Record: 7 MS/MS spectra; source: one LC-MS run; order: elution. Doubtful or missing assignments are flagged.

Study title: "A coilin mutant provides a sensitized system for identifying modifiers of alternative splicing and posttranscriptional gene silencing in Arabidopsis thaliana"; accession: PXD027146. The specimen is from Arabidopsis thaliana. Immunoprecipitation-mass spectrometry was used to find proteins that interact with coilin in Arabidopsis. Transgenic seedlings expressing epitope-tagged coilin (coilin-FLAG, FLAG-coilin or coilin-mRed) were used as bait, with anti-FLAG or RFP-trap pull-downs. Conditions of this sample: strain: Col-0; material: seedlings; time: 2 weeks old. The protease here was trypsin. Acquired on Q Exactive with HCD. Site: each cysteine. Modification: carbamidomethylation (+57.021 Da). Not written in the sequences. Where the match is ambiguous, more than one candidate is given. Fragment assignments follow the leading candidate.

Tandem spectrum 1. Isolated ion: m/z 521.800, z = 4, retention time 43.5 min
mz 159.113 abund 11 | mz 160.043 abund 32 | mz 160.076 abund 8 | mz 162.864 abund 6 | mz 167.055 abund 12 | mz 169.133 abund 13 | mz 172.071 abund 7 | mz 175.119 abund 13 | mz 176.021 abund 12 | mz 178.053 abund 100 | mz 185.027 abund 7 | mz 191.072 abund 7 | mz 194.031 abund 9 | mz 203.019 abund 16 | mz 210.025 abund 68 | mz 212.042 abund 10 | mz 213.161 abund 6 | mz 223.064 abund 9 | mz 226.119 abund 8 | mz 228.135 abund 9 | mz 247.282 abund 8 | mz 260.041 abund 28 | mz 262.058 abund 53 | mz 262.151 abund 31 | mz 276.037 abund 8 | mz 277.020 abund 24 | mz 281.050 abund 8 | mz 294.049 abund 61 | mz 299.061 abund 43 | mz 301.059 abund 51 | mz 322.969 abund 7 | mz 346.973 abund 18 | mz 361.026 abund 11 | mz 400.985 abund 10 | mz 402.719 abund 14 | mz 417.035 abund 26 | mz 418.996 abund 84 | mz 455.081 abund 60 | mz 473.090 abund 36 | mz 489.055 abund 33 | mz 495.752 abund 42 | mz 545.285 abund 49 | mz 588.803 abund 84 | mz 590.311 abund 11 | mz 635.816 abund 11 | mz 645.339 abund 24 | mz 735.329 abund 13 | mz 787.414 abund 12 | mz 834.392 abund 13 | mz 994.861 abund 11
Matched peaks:
175.12 → y1 +R
402.72 → y7^2+
495.75 → y9^2+ +GE
545.29 → y10^2+ +V
588.80 → y11^2+ +S
645.34 → y12^2+ +I
228.14 → b2 +VQ
Ranked matches: {"VQKLVLNISVGESGDRLTR": 0.90}
Modifications: none; Formula: C89H158N28O29; Intensity explained: 19%; Order not shown by the fragments: V1-Q2, K3-N7, G11-E12, S13-T18

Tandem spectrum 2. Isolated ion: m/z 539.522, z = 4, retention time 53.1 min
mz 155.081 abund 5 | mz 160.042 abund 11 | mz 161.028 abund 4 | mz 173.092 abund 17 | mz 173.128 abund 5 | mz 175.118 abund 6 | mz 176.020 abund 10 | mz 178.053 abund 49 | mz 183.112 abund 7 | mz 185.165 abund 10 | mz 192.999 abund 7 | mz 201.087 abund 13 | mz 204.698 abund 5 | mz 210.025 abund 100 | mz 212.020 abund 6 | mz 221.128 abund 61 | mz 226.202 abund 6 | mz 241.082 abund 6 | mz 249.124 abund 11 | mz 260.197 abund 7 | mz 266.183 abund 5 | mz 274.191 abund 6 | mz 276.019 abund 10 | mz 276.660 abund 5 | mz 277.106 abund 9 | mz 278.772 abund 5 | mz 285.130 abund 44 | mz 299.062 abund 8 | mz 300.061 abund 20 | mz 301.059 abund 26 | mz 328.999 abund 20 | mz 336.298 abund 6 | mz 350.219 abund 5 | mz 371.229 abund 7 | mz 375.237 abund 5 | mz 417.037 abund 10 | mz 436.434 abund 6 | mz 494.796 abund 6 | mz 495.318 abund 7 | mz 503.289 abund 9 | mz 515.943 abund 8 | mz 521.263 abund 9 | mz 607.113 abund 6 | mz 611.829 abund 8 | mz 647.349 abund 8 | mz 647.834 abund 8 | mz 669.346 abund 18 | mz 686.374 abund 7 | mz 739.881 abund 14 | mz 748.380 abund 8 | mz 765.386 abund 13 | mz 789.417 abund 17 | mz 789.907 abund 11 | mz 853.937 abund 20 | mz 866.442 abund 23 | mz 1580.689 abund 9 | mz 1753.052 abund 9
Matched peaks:
260.20 → y2 +LK
611.83 → y10^2+
647.35 → y11^2+ +A
739.88 → y13^2+ +NA
789.42 → y14^2+ +V
853.94 → y15^2+ +E
249.12 → b2 +TF
371.23 → y3-H2O
221.13 → a2
Ranked matches: {"TFAEEVNAAFRDSAEKELK": 0.90}
Modifications: none; Formula: C94H147N25O33; Intensity explained: 20%; Order not shown by the fragments: T1-F2, A3-E4, N7-A8, F10-E17, L18-K19

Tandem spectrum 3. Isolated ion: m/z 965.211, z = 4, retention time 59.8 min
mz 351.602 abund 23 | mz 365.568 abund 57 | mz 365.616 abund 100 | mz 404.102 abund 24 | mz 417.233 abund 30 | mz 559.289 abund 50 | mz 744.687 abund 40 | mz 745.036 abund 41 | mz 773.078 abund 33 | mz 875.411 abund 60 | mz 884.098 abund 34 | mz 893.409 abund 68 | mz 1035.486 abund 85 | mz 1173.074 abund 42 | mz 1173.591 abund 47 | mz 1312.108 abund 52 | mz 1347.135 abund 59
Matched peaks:
559.29 → y4
893.41 → y7 +GNY
1035.49 → y9 +AA
744.69 → b21^3+
1173.07 → b22^2+ +L
1312.11 → b24^2+ +YD
875.41 → y7-H2O
1347.14 → b25-NH3^2+
Ranked matches: {"SLLEEDAIRVGGTNHSHATQDLYDSIAAGNYPEWK": 0.60}

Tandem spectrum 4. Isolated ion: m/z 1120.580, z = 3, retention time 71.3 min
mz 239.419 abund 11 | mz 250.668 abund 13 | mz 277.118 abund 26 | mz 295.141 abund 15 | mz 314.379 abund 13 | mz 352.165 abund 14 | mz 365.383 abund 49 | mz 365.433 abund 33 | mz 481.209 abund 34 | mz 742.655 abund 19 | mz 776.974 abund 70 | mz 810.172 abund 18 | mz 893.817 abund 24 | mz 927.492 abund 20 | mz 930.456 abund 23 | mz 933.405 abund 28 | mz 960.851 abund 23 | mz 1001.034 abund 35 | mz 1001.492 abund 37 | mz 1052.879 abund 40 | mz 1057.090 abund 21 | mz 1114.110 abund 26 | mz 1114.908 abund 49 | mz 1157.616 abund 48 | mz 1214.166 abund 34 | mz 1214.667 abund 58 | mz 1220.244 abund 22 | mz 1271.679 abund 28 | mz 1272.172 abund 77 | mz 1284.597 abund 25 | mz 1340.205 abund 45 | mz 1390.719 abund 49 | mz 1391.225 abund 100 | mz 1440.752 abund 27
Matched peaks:
776.97 → y14^2+
1057.09 → y19^2+
1114.11 → y20^2+ +N
1157.62 → y21^2+ +S
1214.17 → y22^2+ +I
1271.68 → y23^2+ +D
1340.21 → y24^2+ +H
1390.72 → y25^2+ +T
352.17 → b3 +GFF
481.21 → b4 +E
933.41 → b8
1114.91 → parent-NH3^3+
1214.67 → y22^2+ isotope
1272.17 → y23^2+ isotope
1391.23 → y25^2+ isotope
Ranked matches: {"GFFEVTHDISNLTCADFLRAPGVQTPVIVR": 0.90}
Modifications: only the fixed ones; Formula: C151H235N41O44S; Intensity explained: 59%; Order not shown by the fragments: G1-F3, L12-D16, F17-R30

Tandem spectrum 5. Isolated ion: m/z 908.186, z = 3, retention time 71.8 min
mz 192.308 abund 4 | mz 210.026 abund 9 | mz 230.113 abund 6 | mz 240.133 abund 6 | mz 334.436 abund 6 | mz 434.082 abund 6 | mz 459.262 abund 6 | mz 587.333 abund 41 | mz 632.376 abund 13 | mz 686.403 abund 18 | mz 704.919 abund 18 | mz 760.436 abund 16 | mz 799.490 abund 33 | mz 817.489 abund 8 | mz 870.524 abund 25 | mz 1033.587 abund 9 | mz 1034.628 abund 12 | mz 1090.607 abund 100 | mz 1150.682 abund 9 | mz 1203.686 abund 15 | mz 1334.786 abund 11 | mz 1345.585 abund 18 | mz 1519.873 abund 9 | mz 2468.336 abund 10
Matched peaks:
587.33 → y5
686.40 → y6 +V
799.49 → y7 +L
870.52 → y8 +A
1033.59 → y9 +Y
1090.61 → y10 +G
1203.69 → y11 +I
1034.63 → b9
632.38 → b12^2+ +TGA
1334.79 → b13 +A
1519.87 → b15 +GQ
760.44 → b15^2+
230.11 → internal-TGA
Ranked matches: {"(ac)-AKEPVRVLVTGAAGQIGYALVPMIAR": 0.90}
Modifications: acetylation on the N-terminus; Formula: C123H208N34O33S; Intensity explained: 75%; Order not shown by the fragments: A1-V9, T10-A12, G14-Q15, P22-R26

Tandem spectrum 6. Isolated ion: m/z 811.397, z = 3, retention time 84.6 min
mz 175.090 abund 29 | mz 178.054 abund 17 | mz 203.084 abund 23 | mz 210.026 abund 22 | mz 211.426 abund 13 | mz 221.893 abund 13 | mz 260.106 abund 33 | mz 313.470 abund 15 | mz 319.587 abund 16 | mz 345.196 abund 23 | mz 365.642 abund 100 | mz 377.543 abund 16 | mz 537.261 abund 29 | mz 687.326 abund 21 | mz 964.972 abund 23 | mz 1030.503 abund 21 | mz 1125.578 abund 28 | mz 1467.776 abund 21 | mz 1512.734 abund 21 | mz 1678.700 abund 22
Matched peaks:
1125.58 → y10
1030.50 → y18^2+
203.08 → b2 +AM
260.11 → b3 +G
175.09 → a2
Ranked matches: {"AMGIMNSFINDIFEKLASESSK": 0.90}
Modifications: none; Formula: C106H170N26O35S2; Intensity explained: 26%; Order not shown by the fragments: A1-M2, M5-I12, F13-K22

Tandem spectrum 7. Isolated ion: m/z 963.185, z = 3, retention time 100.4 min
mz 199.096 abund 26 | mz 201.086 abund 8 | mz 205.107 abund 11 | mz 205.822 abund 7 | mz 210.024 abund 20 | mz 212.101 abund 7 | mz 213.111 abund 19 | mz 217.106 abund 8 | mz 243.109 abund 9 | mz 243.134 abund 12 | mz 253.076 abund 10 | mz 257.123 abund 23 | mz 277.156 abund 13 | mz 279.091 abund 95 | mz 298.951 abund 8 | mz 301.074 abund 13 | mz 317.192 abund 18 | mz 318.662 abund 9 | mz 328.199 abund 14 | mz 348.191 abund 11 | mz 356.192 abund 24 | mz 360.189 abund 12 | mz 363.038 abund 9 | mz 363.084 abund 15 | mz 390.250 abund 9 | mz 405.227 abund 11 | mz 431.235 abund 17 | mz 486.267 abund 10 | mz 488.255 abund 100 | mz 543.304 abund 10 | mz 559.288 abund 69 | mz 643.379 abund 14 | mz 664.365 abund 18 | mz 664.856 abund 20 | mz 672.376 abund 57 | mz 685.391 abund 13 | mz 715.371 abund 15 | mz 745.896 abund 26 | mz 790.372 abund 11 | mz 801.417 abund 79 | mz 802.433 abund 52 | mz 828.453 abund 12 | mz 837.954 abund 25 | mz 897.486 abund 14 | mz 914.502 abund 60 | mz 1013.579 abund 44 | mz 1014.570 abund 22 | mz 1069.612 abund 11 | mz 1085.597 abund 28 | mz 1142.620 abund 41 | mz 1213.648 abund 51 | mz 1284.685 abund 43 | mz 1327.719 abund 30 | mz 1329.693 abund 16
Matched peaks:
317.19 → y3 +AAR
431.24 → y4 +N
488.26 → y5 +G
559.29 → y6 +A
672.38 → y7 +L
801.42 → y8 +E
914.50 → y9 +L
1142.62 → y11 +EV
1213.65 → y12 +A
1284.69 → y13 +A
356.19 → b5
715.37 → b8 +PVY
828.45 → b9 +L
1085.60 → b12 +SAV
1327.72 → b14 +LE
897.49 → b10-H2O
328.20 → a5
201.09 → internal-AE
243.11 → internal-AGN
243.13 → internal-LE
257.12 → internal-NAA
277.16 → internal-YL
348.19 → internal-YLA
360.19 → internal-PVY
Ranked matches: {"VGAGAPVYLSAVLEYLAAEVLELAGNAAR": 0.99}
Modifications: none; Formula: C131H211N33O40; Intensity explained: 57%; Order not shown by the fragments: V1-A5, P6-Y8, S10-V12, L13-E14, Y15-L16, E19-V20, A27-R29